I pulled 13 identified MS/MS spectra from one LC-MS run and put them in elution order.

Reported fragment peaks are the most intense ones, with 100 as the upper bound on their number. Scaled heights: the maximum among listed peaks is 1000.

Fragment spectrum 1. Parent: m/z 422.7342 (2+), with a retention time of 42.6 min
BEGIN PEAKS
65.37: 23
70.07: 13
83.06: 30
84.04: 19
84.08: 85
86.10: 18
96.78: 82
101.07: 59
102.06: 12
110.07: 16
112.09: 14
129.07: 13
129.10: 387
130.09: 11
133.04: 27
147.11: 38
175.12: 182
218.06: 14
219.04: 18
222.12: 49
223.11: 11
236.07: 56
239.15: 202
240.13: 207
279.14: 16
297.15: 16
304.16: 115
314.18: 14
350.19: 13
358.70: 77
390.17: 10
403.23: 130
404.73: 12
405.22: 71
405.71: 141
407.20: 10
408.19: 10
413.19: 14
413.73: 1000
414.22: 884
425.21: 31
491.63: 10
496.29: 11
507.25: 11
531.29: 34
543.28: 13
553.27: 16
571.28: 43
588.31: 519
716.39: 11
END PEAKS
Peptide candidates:
  QKGQVER, probability 0.99
Precursor error: -2.9 ppm
Matched peaks:
413.73: precursor-H2O²⁺
414.22: precursor-NH3²⁺
588.31: y5
240.13: b2-NH3
239.15: b2-H2O
175.12: y1
403.23: y3
304.16: y2
84.08: K-NH3 immonium
358.70: y6²⁺
101.07: a1
571.28: y5-NH3
531.29: y4
425.21: b4-NH3
84.04: E-H2O immonium
297.15: b3-NH3
314.18: b3
112.09: R-NH3 immonium
350.19: y6-NH3²⁺
102.06: E immonium
716.39: y6

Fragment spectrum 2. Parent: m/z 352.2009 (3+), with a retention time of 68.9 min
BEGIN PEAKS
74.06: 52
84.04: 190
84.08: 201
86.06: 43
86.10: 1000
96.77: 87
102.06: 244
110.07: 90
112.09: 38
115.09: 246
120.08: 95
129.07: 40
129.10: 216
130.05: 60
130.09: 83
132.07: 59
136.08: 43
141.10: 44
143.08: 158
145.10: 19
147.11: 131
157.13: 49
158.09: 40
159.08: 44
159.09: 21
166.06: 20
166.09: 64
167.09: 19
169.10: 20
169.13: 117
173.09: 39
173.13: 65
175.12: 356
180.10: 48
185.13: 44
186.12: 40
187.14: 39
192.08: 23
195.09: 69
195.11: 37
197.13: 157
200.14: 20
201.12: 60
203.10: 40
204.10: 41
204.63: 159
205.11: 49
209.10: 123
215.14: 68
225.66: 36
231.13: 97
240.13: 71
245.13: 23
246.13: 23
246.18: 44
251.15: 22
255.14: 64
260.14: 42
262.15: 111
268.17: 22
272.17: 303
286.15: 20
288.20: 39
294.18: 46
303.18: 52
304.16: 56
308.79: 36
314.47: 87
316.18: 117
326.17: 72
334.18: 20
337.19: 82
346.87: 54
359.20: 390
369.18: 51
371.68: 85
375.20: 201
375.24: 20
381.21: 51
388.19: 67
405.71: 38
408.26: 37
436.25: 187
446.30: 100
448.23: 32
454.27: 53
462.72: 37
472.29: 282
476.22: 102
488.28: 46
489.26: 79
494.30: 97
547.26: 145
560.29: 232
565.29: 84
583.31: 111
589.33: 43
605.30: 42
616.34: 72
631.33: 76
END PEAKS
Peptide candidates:
  EKPVELSPR, probability 0.99
Precursor error: -0.9 ppm
Matched peaks:
86.10: L/I immonium
359.20: y3
175.12: y1
272.17: y2
472.29: y4
102.06: a1
84.08: K-NH3 immonium
84.04: E-H2O immonium
436.25: b4-H2O
565.29: b5-H2O
337.19: b3-H2O
326.17: int PVE
240.13: b2-H2O
255.14: y2-NH3
180.10: y3²⁺
158.09: y1-NH3
112.09: R-NH3 immonium
169.10: b3-H2O²⁺

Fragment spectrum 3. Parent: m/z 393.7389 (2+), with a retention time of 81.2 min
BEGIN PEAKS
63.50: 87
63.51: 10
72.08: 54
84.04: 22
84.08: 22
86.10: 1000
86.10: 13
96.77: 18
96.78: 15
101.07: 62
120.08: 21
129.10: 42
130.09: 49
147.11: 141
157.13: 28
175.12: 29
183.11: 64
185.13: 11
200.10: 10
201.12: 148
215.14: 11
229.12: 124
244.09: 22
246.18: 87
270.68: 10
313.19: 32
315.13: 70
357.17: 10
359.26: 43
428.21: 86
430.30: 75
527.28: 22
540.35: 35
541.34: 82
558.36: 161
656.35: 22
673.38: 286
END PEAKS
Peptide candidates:
  LDQALVK, probability 0.99
Precursor error: -1.8 ppm
Matched peaks:
86.10: L/I immonium
673.38: y6
558.36: y5
201.12: a2
147.11: y1
229.12: b2
246.18: y2
428.21: b4
541.34: y5-NH3
430.30: y4
315.13: int DQA
101.07: Q immonium
72.08: V immonium
130.09: y1-NH3
359.26: y3
129.10: y1-H2O
313.19: int QAL
157.13: int AL-CO
84.04: Q-NH3 immonium
84.08: K-NH3 immonium
244.09: int DQ
656.35: y6-NH3
185.13: int AL
357.17: b3
200.10: int QA

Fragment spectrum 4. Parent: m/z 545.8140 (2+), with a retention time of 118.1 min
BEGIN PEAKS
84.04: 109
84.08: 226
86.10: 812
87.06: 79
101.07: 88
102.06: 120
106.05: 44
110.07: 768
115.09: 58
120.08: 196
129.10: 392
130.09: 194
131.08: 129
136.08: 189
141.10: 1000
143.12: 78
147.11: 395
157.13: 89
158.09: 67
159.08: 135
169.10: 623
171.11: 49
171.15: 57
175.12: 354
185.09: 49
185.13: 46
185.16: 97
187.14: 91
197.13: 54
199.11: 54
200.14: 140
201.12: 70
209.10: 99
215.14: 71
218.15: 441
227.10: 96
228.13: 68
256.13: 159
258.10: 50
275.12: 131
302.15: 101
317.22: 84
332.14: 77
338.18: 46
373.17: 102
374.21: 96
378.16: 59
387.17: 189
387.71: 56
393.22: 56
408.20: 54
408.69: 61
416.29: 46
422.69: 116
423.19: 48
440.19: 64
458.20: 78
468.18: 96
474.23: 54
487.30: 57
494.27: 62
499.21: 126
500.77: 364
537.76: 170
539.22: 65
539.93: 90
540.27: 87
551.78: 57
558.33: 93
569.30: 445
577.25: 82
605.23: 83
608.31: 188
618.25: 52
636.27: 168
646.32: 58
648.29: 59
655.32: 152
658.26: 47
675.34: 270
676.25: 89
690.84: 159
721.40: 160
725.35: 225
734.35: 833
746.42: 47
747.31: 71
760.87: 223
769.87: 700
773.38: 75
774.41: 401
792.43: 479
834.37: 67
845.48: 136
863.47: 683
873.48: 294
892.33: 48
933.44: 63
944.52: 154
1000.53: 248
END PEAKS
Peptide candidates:
  REIFEVVAK, probability 0.90
Precursor error: -4.4 ppm
Matched peaks:
86.10: L/I immonium
218.15: y2
774.41: b6
147.11: y1
129.10: y1-H2O
873.48: b7
675.34: b5
84.08: K-NH3 immonium
120.08: F immonium
130.09: y1-NH3
944.52: b8
200.14: y2-H2O
845.48: a7
102.06: E immonium
84.04: E-H2O immonium
317.22: y3
201.12: y2-NH3
387.71: b6²⁺
746.42: a6
416.29: y4
338.18: b5²⁺

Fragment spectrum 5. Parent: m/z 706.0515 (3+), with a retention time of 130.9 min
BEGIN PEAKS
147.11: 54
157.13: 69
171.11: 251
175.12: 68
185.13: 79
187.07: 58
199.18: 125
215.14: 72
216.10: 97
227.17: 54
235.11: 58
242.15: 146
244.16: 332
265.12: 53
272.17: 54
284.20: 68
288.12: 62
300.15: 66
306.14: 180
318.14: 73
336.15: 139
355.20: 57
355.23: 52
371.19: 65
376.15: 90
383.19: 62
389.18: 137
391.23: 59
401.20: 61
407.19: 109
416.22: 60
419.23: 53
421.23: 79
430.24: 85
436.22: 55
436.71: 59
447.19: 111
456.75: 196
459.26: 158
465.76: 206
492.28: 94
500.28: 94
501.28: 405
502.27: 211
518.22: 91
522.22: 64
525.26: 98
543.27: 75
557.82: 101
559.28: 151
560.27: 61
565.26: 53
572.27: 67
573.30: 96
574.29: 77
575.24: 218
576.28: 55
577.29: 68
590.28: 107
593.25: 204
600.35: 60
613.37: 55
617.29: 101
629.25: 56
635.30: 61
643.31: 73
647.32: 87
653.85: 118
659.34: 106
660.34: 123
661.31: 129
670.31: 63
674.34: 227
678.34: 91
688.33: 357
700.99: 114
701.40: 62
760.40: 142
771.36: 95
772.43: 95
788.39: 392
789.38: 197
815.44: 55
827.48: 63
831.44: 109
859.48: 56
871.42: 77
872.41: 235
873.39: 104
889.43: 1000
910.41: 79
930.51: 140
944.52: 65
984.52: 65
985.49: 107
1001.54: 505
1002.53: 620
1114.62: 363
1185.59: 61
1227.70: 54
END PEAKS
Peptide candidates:
  AVAIM(+15.99)KAASAALITNTNSQPK, probability 0.99
Precursor error: -1.5 ppm
Matched peaks:
889.43: y8
1002.53: y9
1001.54: b11
501.28: b11²⁺
788.39: y7
1114.62: b12
244.16: y2
171.11: b2
872.41: y8-NH3
674.34: y6
502.27: b5
465.76: b10²⁺
456.75: b10-H2O²⁺
459.26: y4
242.15: b3
930.51: b10
199.18: int LI-CO
985.49: y9-NH3
557.82: b12²⁺
216.10: int TN
573.30: y5
771.36: y7-NH3
430.24: b9²⁺
421.23: b9-H2O²⁺
185.13: int AI
871.42: y8-H2O
215.14: int IT
157.13: int AI-CO
284.20: int VAI
984.52: b11-NH3
701.40: b7
436.71: y8-NH3²⁺
355.20: y3-NH3
436.22: y8-H2O²⁺
227.17: int LI
1227.70: b13
147.11: y1
355.23: b4

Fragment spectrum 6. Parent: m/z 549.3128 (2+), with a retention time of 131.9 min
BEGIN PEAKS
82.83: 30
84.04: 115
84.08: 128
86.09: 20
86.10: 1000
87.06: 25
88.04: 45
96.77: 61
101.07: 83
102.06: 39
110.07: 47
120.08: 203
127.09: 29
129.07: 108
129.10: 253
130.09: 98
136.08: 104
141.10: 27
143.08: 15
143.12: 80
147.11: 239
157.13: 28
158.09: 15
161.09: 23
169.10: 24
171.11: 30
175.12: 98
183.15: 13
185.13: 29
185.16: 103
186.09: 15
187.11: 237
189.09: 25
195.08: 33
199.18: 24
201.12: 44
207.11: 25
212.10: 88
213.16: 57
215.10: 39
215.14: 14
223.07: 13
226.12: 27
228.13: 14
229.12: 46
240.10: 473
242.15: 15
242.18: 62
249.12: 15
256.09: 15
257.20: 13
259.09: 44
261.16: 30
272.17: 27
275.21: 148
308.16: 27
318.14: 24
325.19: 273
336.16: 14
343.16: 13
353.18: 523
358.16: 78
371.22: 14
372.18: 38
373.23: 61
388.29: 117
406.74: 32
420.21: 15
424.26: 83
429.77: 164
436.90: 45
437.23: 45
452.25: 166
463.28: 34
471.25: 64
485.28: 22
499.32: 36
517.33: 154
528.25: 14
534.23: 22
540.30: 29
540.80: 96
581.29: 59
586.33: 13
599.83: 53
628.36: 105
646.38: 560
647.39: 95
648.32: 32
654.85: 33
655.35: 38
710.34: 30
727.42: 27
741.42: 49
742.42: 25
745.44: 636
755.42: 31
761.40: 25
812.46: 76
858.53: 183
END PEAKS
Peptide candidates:
  (-17.03)-QQIVEELKK, probability 0.99
Precursor error: -1.6 ppm
Matched peaks:
86.10: L/I immonium
745.44: y6
646.38: y5
353.18: b3
240.10: b2
325.19: a3
129.10: y1-H2O
147.11: y1
858.53: y7
452.25: b4
429.77: y7²⁺
517.33: y4
275.21: y2
84.08: K-NH3 immonium
388.29: y3
84.04: a1
628.36: y5-H2O
185.16: int IV-CO
130.09: y1-NH3
540.80: precursor-NH3²⁺
212.10: a2
424.26: a4
101.07: Q immonium
358.16: int VEE
242.18: int LK
373.23: y6²⁺
581.29: b5
213.16: int IV
229.12: int VE
201.12: int VE-CO
259.09: int EE
102.06: E immonium
372.18: int EEL
499.32: y4-H2O
710.34: b6
485.28: y8-NH3²⁺
242.15: int QI
336.16: b3-NH3
257.20: y2-H2O
223.07: b2-NH3

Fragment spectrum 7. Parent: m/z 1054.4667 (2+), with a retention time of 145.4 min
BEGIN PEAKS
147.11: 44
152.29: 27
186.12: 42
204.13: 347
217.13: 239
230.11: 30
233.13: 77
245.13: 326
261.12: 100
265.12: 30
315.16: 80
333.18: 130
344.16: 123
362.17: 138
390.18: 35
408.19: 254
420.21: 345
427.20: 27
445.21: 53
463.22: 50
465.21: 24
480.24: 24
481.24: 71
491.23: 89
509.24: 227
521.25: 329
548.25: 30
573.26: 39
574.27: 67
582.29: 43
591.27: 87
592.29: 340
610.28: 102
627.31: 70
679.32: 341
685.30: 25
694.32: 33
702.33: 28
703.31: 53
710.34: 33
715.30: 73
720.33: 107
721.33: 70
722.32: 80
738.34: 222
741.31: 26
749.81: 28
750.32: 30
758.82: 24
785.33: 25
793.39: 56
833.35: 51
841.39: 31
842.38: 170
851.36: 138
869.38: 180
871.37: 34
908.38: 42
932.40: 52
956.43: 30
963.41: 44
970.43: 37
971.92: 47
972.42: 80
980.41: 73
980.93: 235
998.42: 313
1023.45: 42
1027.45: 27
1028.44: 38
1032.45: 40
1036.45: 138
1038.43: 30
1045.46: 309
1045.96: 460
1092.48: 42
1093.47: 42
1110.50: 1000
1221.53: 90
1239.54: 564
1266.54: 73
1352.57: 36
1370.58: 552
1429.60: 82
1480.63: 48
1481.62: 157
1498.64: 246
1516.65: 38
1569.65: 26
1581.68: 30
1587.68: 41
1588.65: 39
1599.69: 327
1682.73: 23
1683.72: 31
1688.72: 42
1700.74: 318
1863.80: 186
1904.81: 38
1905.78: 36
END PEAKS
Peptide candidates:
  FPYTTQMEGPNYSATSEGK, probability 0.99
Precursor error: -0.8 ppm
Matched peaks:
1110.50: y11
1239.54: y12
1370.58: y13
1045.96: precursor-NH3²⁺
204.13: y2
420.21: y4
679.32: y7
592.29: y6
521.25: y5
1599.69: y15
245.13: b2
1700.74: y16
998.42: b8
1045.46: precursor-H2O²⁺
408.19: b3
1498.64: y14
217.13: a2
980.93: y18²⁺
509.24: b4
738.34: b6
1863.80: y17
869.38: b7
842.38: y8
1481.62: y14-NH3
1036.45: y10-NH3
362.17: int PYT
333.18: y3
344.16: int PYT-H2O
720.33: b6-H2O
610.28: b5
261.12: int PY
1221.53: y12-H2O
491.23: b4-H2O
591.27: int PYTTQ
1429.60: b12
315.16: y3-H2O
972.42: y18-NH3²⁺
722.32: int PYTTQM
233.13: int PY-CO
1266.54: b11
980.41: b8-H2O
481.24: a4
932.40: y17²⁺
463.22: int PYTT
1480.63: y14-H2O
971.92: y18-H2O²⁺
147.11: y1
582.29: a5
186.12: y2-H2O
1688.72: b15
1093.47: y11-NH3
1092.48: y11-H2O
1587.68: b14
1904.81: b17
1516.65: b13
970.43: a8
1352.57: y13-H2O
390.18: b3-H2O
710.34: a6
841.39: a7
1683.72: y16-NH3
956.43: y9
1581.68: y15-H2O
265.12: int YT
230.11: int TQ
741.31: y14-NH3²⁺
1569.65: b14-H2O
1682.73: y16-H2O

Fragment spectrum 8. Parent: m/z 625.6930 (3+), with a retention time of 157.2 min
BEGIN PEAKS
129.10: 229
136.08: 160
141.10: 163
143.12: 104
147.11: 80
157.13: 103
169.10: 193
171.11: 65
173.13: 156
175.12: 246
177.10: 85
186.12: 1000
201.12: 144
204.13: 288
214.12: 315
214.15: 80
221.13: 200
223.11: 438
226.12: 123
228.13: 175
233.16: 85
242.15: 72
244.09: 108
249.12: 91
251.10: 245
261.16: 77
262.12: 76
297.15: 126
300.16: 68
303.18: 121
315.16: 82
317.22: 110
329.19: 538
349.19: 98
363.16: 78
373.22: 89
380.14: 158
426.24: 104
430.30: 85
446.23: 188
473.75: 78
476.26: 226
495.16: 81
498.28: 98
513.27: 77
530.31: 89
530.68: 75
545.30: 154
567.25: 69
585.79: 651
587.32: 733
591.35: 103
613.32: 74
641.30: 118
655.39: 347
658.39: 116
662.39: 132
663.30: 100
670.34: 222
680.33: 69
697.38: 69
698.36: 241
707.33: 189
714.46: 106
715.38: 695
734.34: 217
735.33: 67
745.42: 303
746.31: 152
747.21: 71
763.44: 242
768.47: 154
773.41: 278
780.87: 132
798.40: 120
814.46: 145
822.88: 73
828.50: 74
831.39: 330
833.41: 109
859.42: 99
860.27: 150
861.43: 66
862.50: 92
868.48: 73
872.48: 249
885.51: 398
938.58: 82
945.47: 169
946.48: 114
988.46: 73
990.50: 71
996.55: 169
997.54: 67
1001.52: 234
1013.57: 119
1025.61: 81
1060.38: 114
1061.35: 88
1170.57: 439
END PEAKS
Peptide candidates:
  KLSYVATVQGNGNLLIGK, probability 0.99
Precursor error: -2.9 ppm
Matched peaks:
186.12: y2-H2O
885.51: y9
745.42: b7-H2O
204.13: y2
763.44: b7
129.10: y1-H2O
996.55: y10-NH3
136.08: Y immonium
545.30: y16³⁺
662.39: b6
1013.57: y10
317.22: y3
714.46: y7
591.35: b5
862.50: b8
373.22: b7-H2O²⁺
430.30: y4
147.11: y1
828.50: y8
868.48: y9-NH3

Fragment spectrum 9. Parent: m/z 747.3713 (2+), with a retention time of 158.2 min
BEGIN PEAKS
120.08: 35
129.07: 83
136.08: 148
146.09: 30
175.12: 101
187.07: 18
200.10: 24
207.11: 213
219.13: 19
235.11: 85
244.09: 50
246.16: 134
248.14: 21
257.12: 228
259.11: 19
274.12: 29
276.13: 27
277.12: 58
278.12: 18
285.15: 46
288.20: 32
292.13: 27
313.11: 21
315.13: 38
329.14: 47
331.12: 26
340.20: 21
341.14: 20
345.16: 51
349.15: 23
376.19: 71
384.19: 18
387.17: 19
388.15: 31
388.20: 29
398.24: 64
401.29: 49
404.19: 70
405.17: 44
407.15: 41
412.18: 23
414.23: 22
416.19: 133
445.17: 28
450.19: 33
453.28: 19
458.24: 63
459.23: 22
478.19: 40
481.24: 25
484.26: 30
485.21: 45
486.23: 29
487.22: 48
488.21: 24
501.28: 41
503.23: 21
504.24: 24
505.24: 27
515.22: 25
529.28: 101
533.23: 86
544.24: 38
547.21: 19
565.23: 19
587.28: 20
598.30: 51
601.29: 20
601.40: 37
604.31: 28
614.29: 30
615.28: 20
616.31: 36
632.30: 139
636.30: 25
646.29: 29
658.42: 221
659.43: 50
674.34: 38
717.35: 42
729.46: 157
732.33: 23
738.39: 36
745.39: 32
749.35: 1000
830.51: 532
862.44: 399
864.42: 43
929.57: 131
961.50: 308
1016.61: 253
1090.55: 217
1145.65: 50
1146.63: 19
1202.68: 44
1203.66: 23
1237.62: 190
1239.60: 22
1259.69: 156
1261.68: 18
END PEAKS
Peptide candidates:
  GAQFEVIPYQDAR, probability 0.99
Precursor error: -2.0 ppm
Matched peaks:
749.35: y6
862.44: y7
961.50: y8
257.12: b3
1090.55: y9
1237.62: y10
136.08: Y immonium
632.30: b6
246.16: y2
175.12: y1
533.23: b5
129.07: b2
376.19: int FEV
404.19: b4
277.12: int FE
244.09: int QD
405.17: int QFE
407.15: int YQD
674.34: y11-H2O²⁺
315.13: int QDA
120.08: F immonium
745.39: b7
614.29: b6-H2O
604.31: a6
276.13: int QF
515.22: b5-H2O
200.10: int AQ
504.24: int QFEV
732.33: y6-NH3
248.14: int QF-CO
615.28: b6-NH3
259.11: int FE-H2O
387.17: b4-NH3
187.07: int DA
Another precursor seems to contribute: AYGGESVTAGSILIR [z=2] - b2 235.11, y2 288.20, b3 292.13, b4 349.15, y3 401.29, b5 478.19, y5 601.40, y6 658.42, y8 830.51, y9 929.57, y10 1016.61, y11 1145.65, y13 1259.69

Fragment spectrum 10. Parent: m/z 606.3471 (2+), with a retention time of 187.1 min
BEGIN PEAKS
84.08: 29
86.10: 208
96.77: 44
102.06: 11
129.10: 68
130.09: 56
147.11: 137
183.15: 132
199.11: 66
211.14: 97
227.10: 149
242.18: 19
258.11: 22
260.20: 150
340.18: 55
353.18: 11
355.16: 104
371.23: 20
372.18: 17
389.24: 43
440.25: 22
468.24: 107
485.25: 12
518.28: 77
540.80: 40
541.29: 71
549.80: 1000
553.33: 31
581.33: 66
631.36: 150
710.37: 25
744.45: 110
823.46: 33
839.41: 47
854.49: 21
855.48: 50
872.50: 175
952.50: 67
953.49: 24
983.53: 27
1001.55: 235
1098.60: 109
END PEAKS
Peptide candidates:
  LPEQILEELK, probability 0.99
Precursor error: -1.0 ppm
Matched peaks:
549.80: y9²⁺
1001.55: y8
86.10: L/I immonium
872.50: y7
260.20: y2
631.36: y5
227.10: int PE
147.11: y1
183.15: a2
744.45: y6
1098.60: y9
468.24: b4
355.16: int PEQ
211.14: b2
518.28: y4
541.29: y9-NH3²⁺
129.10: y1-H2O
952.50: b8
581.33: b5
199.11: int PE-CO
130.09: y1-NH3
340.18: b3
855.48: y7-NH3
389.24: y3
540.80: y9-H2O²⁺
823.46: b7
553.33: a5
84.08: K-NH3 immonium
983.53: y8-H2O
710.37: int PEQILE
440.25: a4
258.11: int EQ
854.49: y7-H2O
371.23: y3-H2O
242.18: y2-H2O
372.18: int LEE
102.06: E immonium

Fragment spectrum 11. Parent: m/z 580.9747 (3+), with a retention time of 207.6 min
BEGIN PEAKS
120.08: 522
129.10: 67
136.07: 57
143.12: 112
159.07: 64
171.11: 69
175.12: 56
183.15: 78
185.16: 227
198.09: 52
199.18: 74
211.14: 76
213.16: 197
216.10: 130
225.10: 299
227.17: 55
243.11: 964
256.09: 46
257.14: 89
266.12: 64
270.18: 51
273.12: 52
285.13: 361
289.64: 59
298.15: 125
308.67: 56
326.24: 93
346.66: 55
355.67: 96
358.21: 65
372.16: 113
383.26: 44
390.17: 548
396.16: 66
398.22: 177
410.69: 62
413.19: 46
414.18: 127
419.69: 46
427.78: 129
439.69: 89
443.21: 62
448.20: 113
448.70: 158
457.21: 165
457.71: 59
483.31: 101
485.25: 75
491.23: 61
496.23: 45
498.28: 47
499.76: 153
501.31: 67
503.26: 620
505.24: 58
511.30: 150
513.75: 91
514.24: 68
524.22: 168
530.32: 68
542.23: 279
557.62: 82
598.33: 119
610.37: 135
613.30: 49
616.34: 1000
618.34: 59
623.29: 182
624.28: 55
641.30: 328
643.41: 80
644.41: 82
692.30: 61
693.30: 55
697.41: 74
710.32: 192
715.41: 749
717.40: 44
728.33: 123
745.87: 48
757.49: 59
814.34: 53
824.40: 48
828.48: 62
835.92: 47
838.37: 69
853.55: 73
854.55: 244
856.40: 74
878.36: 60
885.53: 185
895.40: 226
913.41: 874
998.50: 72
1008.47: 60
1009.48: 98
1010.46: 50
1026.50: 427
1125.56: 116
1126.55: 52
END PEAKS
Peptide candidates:
  EFHQVSQGLVLLFHS, probability 0.99
Precursor error: +1.6 ppm
Matched peaks:
616.34: y5
243.11: y2
913.41: b8
715.41: y6
503.26: y4
390.17: y3
120.08: F immonium
1026.50: b9
285.13: int FH
641.30: b5
225.10: y2-H2O
542.23: b4
185.16: int LV-CO
895.40: b8-H2O
213.16: int LV
710.32: b6-H2O
623.29: b5-H2O
398.22: int LFH
524.22: b4-H2O
457.21: b8²⁺
448.70: b8-NH3²⁺
511.30: int LLFH
216.10: int SQ
414.18: b3
728.33: b6
598.33: y5-H2O
1125.56: b10
372.16: y3-H2O
448.20: b8-H2O²⁺
143.12: int GL-CO
1009.48: b9-NH3
355.67: b6-H2O²⁺
326.24: int LVL
513.75: b9²⁺
257.14: int FH-CO
485.25: y4-H2O
856.40: b7
199.18: int LL-CO
998.50: a9
171.11: int GL
514.24: a4
396.16: b3-H2O
358.21: y6²⁺
266.12: int HQ
308.67: y5²⁺
227.17: int LL
198.09: int SQ-H2O
273.12: int SQG
270.18: int GLV
498.28: y9-H2O²⁺
419.69: b7-H2O²⁺
383.26: int GLVL

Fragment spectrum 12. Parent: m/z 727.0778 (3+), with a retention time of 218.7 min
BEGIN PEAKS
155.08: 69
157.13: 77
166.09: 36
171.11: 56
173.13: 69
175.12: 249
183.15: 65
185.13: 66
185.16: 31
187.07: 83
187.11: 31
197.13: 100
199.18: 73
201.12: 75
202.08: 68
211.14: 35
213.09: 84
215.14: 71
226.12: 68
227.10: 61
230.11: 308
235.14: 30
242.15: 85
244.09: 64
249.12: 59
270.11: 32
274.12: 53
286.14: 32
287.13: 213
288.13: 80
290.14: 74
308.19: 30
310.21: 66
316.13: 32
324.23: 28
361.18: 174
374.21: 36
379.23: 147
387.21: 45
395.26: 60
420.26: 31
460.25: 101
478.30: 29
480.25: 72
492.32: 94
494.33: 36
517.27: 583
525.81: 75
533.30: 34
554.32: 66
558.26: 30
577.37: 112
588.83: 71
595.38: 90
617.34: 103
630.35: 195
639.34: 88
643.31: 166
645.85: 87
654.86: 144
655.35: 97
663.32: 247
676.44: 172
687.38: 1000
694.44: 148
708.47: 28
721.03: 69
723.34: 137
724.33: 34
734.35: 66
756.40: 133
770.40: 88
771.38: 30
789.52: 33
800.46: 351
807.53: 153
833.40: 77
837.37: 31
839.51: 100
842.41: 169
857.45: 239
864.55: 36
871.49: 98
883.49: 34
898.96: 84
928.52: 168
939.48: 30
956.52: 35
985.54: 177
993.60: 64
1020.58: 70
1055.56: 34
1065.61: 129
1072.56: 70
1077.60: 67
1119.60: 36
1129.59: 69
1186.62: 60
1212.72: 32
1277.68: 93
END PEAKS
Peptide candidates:
  VPIIATVIGEGGSGGALGIGVADR, probability 0.90
Precursor error: +4.9 ppm
Matched peaks:
687.38: y7
517.27: y5
800.46: y8
175.12: y1
630.35: y6
985.54: y11
361.18: y3
676.44: b7-H2O
928.52: y10
807.53: b8
694.44: b7
577.37: b6-H2O
460.25: y4
197.13: b2
871.49: y9
595.38: b6
242.15: int GAL
187.07: int GE
157.13: int IA-CO
201.12: int TV
290.14: y2
1072.56: y12
1129.59: y13
173.13: int TV-CO
202.08: int GGS
185.13: int IA
310.21: b3
183.15: int PI-CO
244.09: int GEG
993.60: b10
395.26: int PIIA
1186.62: y14
171.11: int IG
494.33: b5
864.55: b9
211.14: int PI
789.52: b8-H2O
286.14: int VAD
324.23: int PII

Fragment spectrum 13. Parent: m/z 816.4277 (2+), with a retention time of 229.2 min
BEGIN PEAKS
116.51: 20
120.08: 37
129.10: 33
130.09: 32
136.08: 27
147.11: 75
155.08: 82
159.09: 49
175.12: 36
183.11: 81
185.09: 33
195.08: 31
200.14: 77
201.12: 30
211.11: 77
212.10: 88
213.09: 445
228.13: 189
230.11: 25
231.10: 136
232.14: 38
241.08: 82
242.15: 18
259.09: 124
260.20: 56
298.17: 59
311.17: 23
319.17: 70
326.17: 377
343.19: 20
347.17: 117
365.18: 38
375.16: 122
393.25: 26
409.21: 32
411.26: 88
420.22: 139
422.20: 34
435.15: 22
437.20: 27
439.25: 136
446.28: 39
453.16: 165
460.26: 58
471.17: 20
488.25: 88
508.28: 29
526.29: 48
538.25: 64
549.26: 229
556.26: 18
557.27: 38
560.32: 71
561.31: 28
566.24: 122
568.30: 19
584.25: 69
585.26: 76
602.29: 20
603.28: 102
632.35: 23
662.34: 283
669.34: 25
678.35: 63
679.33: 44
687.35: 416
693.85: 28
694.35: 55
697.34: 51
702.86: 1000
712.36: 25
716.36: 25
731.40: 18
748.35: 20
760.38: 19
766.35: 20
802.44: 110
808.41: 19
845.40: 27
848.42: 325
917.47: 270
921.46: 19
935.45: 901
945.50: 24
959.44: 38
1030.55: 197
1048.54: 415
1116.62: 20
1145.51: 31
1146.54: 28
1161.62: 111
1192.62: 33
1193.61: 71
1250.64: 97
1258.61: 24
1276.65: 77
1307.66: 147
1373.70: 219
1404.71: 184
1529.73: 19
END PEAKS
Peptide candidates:
  LNPGGYLDIENWLK, probability 0.99
Precursor error: +3.3 ppm
Matched peaks:
702.86: y12²⁺
917.47: y7
1030.55: y8
228.13: b2
1404.71: y12
1307.66: y11
375.16: int PGGY
802.44: y6
603.28: int PGGYLD
1250.64: y10
488.25: int PGGYL
212.10: int PGG
211.11: b2-NH3
200.14: a2
585.26: b6-NH3
147.11: y1
1193.61: y9
560.32: y4
260.20: y2
694.35: y12-NH3²⁺
159.09: W immonium
446.28: y3
365.18: b4-NH3
422.20: b5-NH3
129.10: y1-H2O
130.09: y1-NH3
693.85: y12-H2O²⁺
136.08: Y immonium
602.29: b6
Another precursor seems to contribute: EEPDLLSWLETSGR [z=2] - y1 175.12, y2 232.14, b2 259.09, y3 319.17, y4 420.22, b4 471.17, y5 549.26, b5 584.25, y6 662.34, b6 697.34, y7 848.42, y8 935.45, y9 1048.54, y10 1161.62, y11 1276.65, y12 1373.70

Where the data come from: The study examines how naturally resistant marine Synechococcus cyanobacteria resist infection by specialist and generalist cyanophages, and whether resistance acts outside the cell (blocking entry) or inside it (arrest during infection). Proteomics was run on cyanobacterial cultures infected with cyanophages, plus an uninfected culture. Protease for the digest: trypsin. MS/MS on Q Exactive, fragmentation by HCD.